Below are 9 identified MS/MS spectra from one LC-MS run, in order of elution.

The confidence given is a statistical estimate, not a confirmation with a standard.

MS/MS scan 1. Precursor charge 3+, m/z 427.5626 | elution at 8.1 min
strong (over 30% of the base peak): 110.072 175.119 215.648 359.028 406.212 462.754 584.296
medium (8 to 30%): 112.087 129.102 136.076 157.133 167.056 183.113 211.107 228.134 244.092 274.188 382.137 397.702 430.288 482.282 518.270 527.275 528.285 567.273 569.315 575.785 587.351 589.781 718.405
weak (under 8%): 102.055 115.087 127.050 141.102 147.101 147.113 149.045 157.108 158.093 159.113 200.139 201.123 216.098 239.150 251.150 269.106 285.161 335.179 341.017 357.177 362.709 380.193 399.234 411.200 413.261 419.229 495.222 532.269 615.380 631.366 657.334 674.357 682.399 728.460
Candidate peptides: {"LNELHEDVRR": "very strong"}
Modified residues: none | Error: +2.1 ppm | Cleavages seen: 7 of 9 | Precursor neutral mass: 1279.666 Da
Fragment assignments:
  102.055 immonium E
  110.072 immonium H
  112.087 immonium R-NH3
  157.108 y1-H2O
  158.093 y1-NH3
  175.119 y1
  200.139 a2
  211.107 b2-NH3
  215.648 y3^2+
  216.098 int. NE-CO
  228.134 b2
  244.092 int. NE
  251.150 int. LH
  357.177 b3
  380.193 int. ELH
  382.137 int. HED
  397.702 y6-NH3^2+
  406.212 y6^2+
  413.261 y3-NH3
  430.288 y3
  462.754 y7^2+
  495.222 int. LHED
  518.270 y8-H2O^2+
  527.275 y8^2+
  528.285 y4-NH3
  575.785 y9-NH3^2+
  584.296 y9^2+
  657.334 y5-NH3
  674.357 y5

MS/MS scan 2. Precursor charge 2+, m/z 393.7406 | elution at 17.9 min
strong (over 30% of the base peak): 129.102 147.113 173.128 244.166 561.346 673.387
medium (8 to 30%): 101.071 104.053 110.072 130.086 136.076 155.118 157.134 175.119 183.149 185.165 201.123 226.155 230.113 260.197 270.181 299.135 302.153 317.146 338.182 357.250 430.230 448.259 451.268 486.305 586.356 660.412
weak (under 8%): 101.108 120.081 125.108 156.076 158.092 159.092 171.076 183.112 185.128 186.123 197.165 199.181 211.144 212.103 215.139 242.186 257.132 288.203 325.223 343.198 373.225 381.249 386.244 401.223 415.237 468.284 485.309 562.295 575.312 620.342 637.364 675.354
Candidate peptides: {"LSTQLPK": "very strong"}
Modified residues: none | Error: +2.5 ppm | Cleavages seen: 6 of 6 | Precursor neutral mass: 785.467 Da
Fragment assignments:
  101.071 immonium Q
  101.108 immonium K
  129.102 y1-H2O
  130.086 y1-NH3
  147.113 y1
  173.128 a2
  183.112 b2-H2O
  201.123 b2
  226.155 y2-H2O
  244.166 y2
  299.135 int. STQ-H2O
  317.146 int. STQ
  343.198 int. TQL
  357.250 y3
  430.230 b4
  468.284 y4-NH3
  485.309 y4
  586.356 y5
  673.387 y6

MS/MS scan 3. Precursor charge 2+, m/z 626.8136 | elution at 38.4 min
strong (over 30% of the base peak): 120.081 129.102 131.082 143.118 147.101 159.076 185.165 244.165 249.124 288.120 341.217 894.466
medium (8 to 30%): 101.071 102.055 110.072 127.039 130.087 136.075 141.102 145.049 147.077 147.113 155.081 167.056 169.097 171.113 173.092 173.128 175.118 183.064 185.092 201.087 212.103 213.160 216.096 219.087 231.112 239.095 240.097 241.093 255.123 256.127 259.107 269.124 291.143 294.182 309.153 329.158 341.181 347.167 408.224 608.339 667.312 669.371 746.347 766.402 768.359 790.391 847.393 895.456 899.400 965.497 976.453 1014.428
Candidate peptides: {"SAEAGASASLNFK": "very strong"}
Modified residues: none | Error: +2.5 ppm | Cleavages seen: 8 of 12 | Precursor neutral mass: 1251.613 Da
Fragment assignments:
  102.055 immonium E
  120.081 immonium F
  129.102 y1-H2O
  130.087 y1-NH3
  131.082 a2
  147.113 y1
  159.076 b2
  216.096 int. GAS
  288.120 b3
  294.182 y2
  408.224 y3
  608.339 y5
  766.402 y7
  894.466 y9
  965.497 y10

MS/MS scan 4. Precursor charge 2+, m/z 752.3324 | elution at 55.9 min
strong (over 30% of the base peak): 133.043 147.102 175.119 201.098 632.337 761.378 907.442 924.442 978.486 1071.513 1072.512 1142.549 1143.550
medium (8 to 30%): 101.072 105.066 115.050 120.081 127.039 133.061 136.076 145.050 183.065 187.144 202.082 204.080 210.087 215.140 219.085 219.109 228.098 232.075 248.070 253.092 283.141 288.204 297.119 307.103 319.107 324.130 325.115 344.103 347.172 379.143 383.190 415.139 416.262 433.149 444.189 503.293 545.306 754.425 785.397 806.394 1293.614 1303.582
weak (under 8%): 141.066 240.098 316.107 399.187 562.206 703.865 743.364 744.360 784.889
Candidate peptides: {"GGSC(cam)AFYESEQLR": "very strong"}
Modified residues: carbamidomethylation on C4 | Error: +2.8 ppm | Cleavages seen: 11 of 12 | Precursor neutral mass: 1502.650 Da
Fragment assignments:
  101.072 immonium Q
  115.050 b2
  120.081 immonium F
  133.043 immonium C(cam)
  136.076 immonium Y
  175.119 y1
  202.082 b3
  288.204 y2
  319.107 int. SC(cam)A
  344.103 b4-H2O
  379.143 int. C(cam)AF
  415.139 b5-H2O
  416.262 y3
  433.149 b5
  545.306 y4
  562.206 b6-H2O
  632.337 y5
  743.364 y6-H2O
  761.378 y6
  924.442 y7
  1071.513 y8
  1142.549 y9

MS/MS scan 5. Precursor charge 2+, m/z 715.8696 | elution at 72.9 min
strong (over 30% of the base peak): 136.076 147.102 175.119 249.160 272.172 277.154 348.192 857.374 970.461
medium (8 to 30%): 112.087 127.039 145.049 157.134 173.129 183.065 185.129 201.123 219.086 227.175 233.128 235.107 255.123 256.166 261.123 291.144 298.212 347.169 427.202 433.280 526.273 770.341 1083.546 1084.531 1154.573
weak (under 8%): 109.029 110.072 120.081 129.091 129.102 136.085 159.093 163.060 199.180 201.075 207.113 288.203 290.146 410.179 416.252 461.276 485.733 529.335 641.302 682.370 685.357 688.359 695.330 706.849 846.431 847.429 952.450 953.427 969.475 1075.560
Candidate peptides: {"LYALLSEDVHDR": "very strong"}
Modified residues: none | Error: +3.1 ppm | Cleavages seen: 10 of 11 | Precursor neutral mass: 1429.725 Da
Fragment assignments:
  110.072 immonium H
  112.087 immonium R-NH3
  136.076 immonium Y
  157.134 int. AL-CO
  173.129 int. LS-CO
  175.119 y1
  185.129 int. AL
  199.180 int. LL-CO
  201.123 int. LS
  207.113 int. YA-CO
  227.175 int. LL
  235.107 int. YA
  249.160 a2
  277.154 b2
  290.146 y2
  298.212 int. ALL
  348.192 b3
  410.179 y3-NH3
  427.202 y3
  433.280 a4
  461.276 b4
  485.733 y8^2+
  526.273 y4
  641.302 y5
  770.341 y6
  857.374 y7
  952.450 y8-H2O
  953.427 y8-NH3
  970.461 y8
  1083.546 y9
  1154.573 y10

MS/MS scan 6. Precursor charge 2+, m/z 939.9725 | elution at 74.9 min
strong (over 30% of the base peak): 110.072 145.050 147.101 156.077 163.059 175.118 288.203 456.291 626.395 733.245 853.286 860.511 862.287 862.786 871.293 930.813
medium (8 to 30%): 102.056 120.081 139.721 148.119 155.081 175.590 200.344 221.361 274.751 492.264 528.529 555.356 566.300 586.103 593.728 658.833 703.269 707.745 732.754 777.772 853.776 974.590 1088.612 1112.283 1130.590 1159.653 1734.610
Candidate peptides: {"SSTGDGGSAADLPHAVPLAR": "strong"}
Modified residues: none | Error: +3.9 ppm | Cleavages seen: 7 of 19 | Precursor neutral mass: 1877.930 Da
Fragment assignments:
  110.072 immonium H
  175.118 y1
  456.291 y4
  555.356 y5
  626.395 y6
  860.511 y8
  1088.612 y10
  1159.653 y11

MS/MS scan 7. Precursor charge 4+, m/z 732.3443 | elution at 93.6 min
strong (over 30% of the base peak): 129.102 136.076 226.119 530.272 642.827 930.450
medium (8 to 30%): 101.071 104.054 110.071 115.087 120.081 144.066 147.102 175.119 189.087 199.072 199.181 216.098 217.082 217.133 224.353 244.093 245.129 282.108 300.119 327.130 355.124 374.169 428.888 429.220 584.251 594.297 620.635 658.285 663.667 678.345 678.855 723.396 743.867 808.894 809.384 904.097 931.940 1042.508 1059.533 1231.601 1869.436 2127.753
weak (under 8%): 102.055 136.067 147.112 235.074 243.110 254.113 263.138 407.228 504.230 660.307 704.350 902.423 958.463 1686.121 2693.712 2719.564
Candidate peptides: {"DTTNQDTYKPFEMAPQPGSMTGRPTR": "strong"}
Modified residues: none | Error: +3.3 ppm | Cleavages seen: 8 of 25 | Precursor neutral mass: 2925.348 Da
Fragment assignments:
  101.071 immonium Q
  102.055 immonium E
  104.054 immonium M
  120.081 immonium F
  136.076 immonium Y
  175.119 y1
  189.087 a2
  199.072 b2-H2O
  216.098 int. TN
  217.082 b2
  217.133 int. PF-CO
  226.119 int. PQ
  243.110 int. NQ
  244.093 int. QD
  245.129 int. PF
  300.119 b3-H2O
  374.169 int. PFE
  428.888 y12^3+
  429.220 y12^3+ 13C
  530.272 y10^2+
  594.297 y11^2+
  620.635 y17^3+
  642.827 y12^2+
  678.345 y13^2+
  743.867 y14^2+
  904.097 y24^3+
  930.450 y17^2+
  1042.508 y10-NH3
  1059.533 y10

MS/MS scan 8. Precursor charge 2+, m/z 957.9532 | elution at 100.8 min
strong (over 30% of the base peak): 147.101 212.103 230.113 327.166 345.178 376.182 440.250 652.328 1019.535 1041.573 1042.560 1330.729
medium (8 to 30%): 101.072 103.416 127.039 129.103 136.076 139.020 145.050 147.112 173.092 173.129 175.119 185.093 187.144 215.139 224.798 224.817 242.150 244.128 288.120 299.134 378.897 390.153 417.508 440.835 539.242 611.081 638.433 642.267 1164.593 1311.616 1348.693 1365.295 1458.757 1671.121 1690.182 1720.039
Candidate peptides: {"GATIC(cam)TM(ox)GNELVLYGGDK": "strong"}
Modified residues: carbamidomethylation on C5 and oxidation on M7 | Error: +2.9 ppm | Cleavages seen: 7 of 17 | Precursor neutral mass: 1913.892 Da
Fragment assignments:
  101.072 a2
  129.103 y1-H2O
  136.076 immonium Y
  147.112 y1
  212.103 b3-H2O
  230.113 b3
  244.128 y2-H2O
  376.182 y4
  539.242 y5
  652.328 y6
  1164.593 y11
  1311.616 y12

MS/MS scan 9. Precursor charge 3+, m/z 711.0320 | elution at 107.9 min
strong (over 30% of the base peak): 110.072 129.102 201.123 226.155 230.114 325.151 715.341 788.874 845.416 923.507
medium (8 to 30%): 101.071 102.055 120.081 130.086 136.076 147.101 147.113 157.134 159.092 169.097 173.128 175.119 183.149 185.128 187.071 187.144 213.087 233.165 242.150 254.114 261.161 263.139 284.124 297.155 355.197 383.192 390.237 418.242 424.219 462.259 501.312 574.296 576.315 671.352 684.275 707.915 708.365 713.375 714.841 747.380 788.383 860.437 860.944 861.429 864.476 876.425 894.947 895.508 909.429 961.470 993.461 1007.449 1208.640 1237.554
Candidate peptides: {"ADPKPADVEGDLPIHWAATK": "strong"}
Modified residues: none | Error: -0.2 ppm | Cleavages seen: 9 of 19 | Precursor neutral mass: 2130.074 Da
Fragment assignments:
  102.055 immonium E
  110.072 immonium H
  129.102 y1-H2O
  130.086 y1-NH3
  147.113 y1
  159.092 immonium W
  187.071 b2
  284.124 b3
  390.237 y4
  462.259 y8^2+
  576.315 y5
  713.375 y6
  860.437 y16^2+
  860.944 y16^2+ 13C
  923.507 y8
  1208.640 y11

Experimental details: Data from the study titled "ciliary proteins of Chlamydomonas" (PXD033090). Sample source (organism): Chlamydomonas reinhardtii. Sample details: strain: 21gr (CC-1690, mt+); genotype: wild type; material: cilia. The digest was prepared with trypsin. For these measurements the instrument was Q Exactive HF and fragmentation was done by HCD.